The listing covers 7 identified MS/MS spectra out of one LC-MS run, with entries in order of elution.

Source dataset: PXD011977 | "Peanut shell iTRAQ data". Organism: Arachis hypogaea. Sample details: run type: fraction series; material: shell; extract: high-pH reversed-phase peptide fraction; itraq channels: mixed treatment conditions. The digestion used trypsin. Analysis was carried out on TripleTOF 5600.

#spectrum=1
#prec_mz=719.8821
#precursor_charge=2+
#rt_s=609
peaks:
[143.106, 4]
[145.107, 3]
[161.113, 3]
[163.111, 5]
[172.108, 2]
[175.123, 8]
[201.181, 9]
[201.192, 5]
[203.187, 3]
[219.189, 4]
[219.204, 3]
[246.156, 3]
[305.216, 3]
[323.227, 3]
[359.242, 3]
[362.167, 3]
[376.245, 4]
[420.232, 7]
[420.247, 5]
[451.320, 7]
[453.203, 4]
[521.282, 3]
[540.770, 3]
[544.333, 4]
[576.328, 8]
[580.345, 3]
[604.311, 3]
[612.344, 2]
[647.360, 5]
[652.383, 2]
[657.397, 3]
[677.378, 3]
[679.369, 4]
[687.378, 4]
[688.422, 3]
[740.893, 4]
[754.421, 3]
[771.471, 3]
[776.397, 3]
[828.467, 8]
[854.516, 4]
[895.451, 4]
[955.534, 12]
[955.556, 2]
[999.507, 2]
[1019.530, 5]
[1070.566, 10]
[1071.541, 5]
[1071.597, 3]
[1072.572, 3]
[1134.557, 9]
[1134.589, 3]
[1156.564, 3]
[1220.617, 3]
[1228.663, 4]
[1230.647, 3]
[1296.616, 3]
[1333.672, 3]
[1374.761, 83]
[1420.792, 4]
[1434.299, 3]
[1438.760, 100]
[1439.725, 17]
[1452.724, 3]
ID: [iTRAQ8plex]-DTM[Oxidation]NINALAR
How sure: 0.90
Calculated mass: 1437.7553 Da | Mass error: -3.9 ppm | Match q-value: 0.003 | Measured neutral mass: 1437.750 Da
Peak labels:
| m/z | ion |
|---|---|
| 1438.760 | parent+ |
| 955.534 | y9-CH4SO+ |
| 420.247 | b1+ |
| 1019.530 | y9+ |
| 895.451 | b5+ |
| 754.421 | y7-NH3+ |
| 521.282 | b2+ |
| 657.397 | y6+ |
| 246.156 | y2+ |
| 359.242 | y3+ |

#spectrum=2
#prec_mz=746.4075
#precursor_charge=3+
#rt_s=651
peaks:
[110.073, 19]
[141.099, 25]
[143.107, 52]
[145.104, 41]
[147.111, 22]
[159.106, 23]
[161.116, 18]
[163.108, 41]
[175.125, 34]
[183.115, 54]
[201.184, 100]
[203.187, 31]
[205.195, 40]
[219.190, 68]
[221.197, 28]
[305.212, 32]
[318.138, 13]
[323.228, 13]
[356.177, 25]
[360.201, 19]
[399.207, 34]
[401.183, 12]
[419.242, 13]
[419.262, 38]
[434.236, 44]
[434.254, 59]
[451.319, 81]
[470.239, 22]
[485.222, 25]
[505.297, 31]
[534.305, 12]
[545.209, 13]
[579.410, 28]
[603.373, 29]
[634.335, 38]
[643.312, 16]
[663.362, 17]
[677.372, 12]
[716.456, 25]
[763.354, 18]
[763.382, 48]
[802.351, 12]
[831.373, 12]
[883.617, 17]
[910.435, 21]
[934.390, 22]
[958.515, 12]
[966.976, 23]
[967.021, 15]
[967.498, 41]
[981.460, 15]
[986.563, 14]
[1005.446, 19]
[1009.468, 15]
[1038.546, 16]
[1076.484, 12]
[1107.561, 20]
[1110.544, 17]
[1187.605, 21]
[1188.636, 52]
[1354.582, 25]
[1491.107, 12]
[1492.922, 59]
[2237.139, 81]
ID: [iTRAQ8plex]-EAEEFAEEDK[iTRAQ8plex]K[iTRAQ8plex]
How sure: 0.99
Calculated mass: 2236.1991 Da | Mass error: +0.7 ppm | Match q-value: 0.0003 | Measured neutral mass: 2236.201 Da
Peak labels:
| m/z | ion |
|---|---|
| 451.319 | y1+ |
| 434.254 | b1+ |
| 763.382 | b4+ |
| 634.335 | b3+ |
| 305.212 | intact tag |
| 505.297 | b2+ |
| 1354.582 | b9+ |
| 910.435 | b5+ |
| 1110.544 | b7+ |
| 883.617 | y2+ |

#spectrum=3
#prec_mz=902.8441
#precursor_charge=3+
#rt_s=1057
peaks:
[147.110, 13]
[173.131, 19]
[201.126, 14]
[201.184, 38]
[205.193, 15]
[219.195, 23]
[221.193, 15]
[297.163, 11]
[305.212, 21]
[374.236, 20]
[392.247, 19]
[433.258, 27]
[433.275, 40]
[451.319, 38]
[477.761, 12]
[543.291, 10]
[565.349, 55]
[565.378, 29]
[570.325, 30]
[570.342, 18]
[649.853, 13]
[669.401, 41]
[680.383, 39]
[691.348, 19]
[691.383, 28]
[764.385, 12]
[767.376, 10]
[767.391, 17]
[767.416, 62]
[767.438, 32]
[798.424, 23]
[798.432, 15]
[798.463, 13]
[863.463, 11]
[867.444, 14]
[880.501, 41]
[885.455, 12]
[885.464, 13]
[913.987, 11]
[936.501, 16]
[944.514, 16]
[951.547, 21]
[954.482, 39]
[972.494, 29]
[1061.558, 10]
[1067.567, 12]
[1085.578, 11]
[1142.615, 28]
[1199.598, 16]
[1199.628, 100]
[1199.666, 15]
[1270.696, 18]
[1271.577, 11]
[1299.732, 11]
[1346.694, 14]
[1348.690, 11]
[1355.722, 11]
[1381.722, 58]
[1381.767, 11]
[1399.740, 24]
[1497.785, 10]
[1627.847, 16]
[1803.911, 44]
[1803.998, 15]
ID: [iTRAQ8plex]-QHVESSLGGVTVEEAISNNK[iTRAQ8plex]
How sure: 0.99
Calculated mass: 2705.4445 Da | Mass error: +24.3 ppm | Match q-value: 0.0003 | Measured neutral mass: 2705.510 Da
Peak labels:
| m/z | ion |
|---|---|
| 1199.628 | b9+ |
| 1381.722 | b11-H2O+ |
| 565.349 | y2+ |
| 669.401 | b3+ |
| 433.275 | b1+ |
| 954.482 | b6-H2O+ |
| 451.319 | y1+ |
| 570.325 | b2+ |
| 972.494 | b6+ |
| 1142.615 | b8+ |
| 691.383 | b11-H2O++ |
| 1399.740 | b11+ |
| 305.212 | intact tag |
| 1627.847 | b13+ |
| 1803.998 | y15-H2O+ |
| 798.432 | b4+ |
| 867.444 | b5-H2O+ |
| 649.853 | b10++ |
| 885.464 | b5+ |
| 1067.567 | b7-H2O+ |
| 1085.578 | b7+ |
| 543.291 | b7++ |

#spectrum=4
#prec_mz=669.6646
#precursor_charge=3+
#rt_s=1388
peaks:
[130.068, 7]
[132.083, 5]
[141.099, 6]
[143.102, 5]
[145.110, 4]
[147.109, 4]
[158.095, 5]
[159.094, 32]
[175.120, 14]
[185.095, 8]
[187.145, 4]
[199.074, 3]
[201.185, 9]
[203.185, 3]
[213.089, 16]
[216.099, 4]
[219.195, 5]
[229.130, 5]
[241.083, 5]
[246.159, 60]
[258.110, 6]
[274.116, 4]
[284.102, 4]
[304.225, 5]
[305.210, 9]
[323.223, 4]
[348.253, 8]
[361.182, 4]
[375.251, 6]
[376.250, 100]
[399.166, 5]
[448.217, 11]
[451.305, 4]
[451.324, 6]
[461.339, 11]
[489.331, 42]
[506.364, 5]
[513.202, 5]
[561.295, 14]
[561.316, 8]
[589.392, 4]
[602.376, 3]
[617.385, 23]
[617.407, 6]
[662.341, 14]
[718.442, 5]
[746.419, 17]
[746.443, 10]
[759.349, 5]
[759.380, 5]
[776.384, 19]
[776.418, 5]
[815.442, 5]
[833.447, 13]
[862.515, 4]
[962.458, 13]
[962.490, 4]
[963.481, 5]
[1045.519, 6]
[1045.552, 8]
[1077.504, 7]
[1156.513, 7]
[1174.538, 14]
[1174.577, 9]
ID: [iTRAQ8plex]-AIQESPDWNTLSDAR
How sure: 0.99
Calculated mass: 2006.0012 Da | Mass error: -14.5 ppm | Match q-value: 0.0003 | Measured neutral mass: 2005.972 Da
Peak labels:
| m/z | ion |
|---|---|
| 376.250 | b1+ |
| 246.159 | y2+ |
| 489.331 | b2+ |
| 159.094 | imm. W |
| 617.385 | b3+ |
| 776.384 | y7+ |
| 662.341 | y6+ |
| 175.120 | y1+ |
| 561.295 | y5+ |
| 1174.538 | y10+ |
| 962.458 | y8+ |
| 448.217 | y4+ |
| 461.339 | a2+ |
| 746.443 | b4+ |
| 305.210 | intact tag |
| 1045.552 | b7+ |
| 348.253 | a1+ |
| 1077.504 | y9+ |
| 258.110 | internal QE |
| 759.349 | y7-NH3+ |
| 158.095 | y1-NH3+ |
| 229.130 | y2-NH3+ |
| 718.442 | a4+ |
| 399.166 | internal PDW |
| 815.442 | b5-H2O+ |
| 216.099 | y4-NH3++ |
| 589.392 | a3+ |
| 361.182 | y3+ |

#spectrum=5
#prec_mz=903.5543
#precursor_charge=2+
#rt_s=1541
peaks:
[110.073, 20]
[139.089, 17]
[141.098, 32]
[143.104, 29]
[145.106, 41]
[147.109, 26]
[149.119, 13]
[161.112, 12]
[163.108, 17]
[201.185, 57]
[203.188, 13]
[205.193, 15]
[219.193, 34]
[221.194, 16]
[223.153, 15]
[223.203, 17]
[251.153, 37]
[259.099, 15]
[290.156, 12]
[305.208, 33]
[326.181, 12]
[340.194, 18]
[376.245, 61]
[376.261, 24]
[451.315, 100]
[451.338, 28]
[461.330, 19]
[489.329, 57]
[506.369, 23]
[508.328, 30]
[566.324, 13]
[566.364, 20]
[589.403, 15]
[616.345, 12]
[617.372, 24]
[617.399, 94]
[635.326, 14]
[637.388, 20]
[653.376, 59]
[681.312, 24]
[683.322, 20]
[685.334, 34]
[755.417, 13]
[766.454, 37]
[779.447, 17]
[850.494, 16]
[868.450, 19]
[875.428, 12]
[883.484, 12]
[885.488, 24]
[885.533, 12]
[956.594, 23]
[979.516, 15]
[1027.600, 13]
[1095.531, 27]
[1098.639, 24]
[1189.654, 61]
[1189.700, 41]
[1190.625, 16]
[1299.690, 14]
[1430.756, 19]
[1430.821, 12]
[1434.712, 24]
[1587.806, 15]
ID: [iTRAQ8plex]-ALQPLEAAAEGK[iTRAQ8plex]
How sure: 0.99
Calculated mass: 1805.0508 Da | Mass error: +23.9 ppm | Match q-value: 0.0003 | Measured neutral mass: 1805.094 Da
Peak labels:
| m/z | ion |
|---|---|
| 451.315 | y1+ |
| 617.399 | b3+ |
| 376.245 | b1+ |
| 1189.654 | y9+ |
| 489.329 | b2+ |
| 305.208 | intact tag |
| 508.328 | y2+ |
| 1098.639 | b8+ |
| 637.388 | y3+ |
| 461.330 | a2+ |
| 779.447 | y5+ |
| 850.494 | y6+ |
| 979.516 | y7+ |
| 589.403 | a3+ |
| 1299.690 | y10-H2O+ |
| 1027.600 | b7+ |
| 1430.821 | y11+ |

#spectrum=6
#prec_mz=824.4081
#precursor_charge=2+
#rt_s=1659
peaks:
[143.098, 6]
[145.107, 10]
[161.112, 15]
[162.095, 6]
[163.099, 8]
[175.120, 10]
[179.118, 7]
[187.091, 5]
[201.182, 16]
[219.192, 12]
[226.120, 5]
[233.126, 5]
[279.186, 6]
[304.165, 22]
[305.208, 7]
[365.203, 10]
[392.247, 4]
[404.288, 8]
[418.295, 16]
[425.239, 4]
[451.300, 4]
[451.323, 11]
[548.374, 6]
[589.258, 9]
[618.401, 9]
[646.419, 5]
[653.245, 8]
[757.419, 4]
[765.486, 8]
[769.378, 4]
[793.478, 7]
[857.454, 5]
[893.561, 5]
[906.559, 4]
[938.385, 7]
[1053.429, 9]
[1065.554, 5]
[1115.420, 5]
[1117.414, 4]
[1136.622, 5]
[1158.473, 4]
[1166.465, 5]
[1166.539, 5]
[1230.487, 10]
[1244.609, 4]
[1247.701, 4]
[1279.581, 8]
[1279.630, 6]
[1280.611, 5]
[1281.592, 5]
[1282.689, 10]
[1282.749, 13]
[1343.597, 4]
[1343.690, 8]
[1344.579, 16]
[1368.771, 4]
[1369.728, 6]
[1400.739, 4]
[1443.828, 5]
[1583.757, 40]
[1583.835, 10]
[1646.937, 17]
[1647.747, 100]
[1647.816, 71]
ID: [iTRAQ8plex]-LLDFSDSM[Oxidation]DER
How sure: 0.90
Calculated mass: 1646.7765 Da | Mass error: +15.3 ppm | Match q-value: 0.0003 | Taxon: Arachis hypogaea | Measured neutral mass: 1646.802 Da
Peak labels:
| m/z | ion |
|---|---|
| 304.165 | y2+ |
| 418.295 | b1+ |
| 175.120 | y1+ |
| 1230.487 | y10+ |
| 589.258 | y5-CH4SO+ |
| 618.401 | a3+ |
| 653.245 | y5+ |
| 765.486 | a4+ |
| 938.385 | y8-CH4SO+ |
| 793.478 | b4+ |
| 646.419 | b3+ |
| 1117.414 | y9+ |

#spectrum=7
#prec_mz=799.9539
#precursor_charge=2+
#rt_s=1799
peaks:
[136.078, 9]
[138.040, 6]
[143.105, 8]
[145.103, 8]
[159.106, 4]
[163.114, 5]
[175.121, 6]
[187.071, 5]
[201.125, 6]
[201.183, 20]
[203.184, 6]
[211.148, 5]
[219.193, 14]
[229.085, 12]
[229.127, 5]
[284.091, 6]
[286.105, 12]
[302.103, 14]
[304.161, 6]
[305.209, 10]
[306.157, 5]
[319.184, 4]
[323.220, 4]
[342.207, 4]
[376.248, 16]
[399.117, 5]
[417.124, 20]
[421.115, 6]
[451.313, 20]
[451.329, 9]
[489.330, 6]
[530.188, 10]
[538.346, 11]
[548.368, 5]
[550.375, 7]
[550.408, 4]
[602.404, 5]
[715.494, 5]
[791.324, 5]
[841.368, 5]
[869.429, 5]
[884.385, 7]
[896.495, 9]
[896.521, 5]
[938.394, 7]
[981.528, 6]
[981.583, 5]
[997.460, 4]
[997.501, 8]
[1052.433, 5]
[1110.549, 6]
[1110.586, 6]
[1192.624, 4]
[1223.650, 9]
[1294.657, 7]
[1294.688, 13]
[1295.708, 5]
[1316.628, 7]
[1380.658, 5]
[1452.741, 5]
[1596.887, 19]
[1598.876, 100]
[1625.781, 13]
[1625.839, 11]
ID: [iTRAQ8plex]-AILLTQGYEMR
How sure: 0.90
Calculated mass: 1597.8805 Da | Mass error: +8.0 ppm | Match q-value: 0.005 | Taxon: Arachis hypogaea | Measured neutral mass: 1597.893 Da
Peak labels:
| m/z | ion |
|---|---|
| 1598.876 | parent+ |
| 376.248 | b1+ |
| 305.209 | intact tag |
| 136.078 | imm. Y |
| 1223.650 | y10+ |
| 884.385 | y7+ |
| 489.330 | b2+ |
| 175.121 | y1+ |
| 1110.549 | y9+ |
| 715.494 | b4+ |
| 602.404 | b3+ |
| 306.157 | y2+ |
| 997.460 | y8+ |